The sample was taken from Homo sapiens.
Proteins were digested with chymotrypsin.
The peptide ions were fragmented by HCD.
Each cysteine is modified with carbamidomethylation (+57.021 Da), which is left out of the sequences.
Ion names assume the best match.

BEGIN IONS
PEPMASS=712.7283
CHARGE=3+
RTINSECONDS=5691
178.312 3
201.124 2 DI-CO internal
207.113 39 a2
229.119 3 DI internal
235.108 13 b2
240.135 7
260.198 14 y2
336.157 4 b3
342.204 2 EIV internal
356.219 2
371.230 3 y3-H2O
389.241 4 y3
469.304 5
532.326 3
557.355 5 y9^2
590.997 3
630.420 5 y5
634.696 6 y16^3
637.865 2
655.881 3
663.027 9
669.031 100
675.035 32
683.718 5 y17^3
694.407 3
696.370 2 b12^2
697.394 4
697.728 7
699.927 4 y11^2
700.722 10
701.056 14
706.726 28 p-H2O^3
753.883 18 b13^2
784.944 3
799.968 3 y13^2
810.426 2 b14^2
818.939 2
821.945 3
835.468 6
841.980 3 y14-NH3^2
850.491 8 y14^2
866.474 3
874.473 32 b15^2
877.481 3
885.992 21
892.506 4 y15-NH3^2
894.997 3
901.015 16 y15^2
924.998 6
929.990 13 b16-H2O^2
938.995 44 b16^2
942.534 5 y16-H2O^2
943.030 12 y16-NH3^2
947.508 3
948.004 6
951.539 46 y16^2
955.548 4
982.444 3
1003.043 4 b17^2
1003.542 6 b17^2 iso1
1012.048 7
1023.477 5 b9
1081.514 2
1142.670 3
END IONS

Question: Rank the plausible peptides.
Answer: SFTTTAEREIVRDIKEKL (very strong, 99%)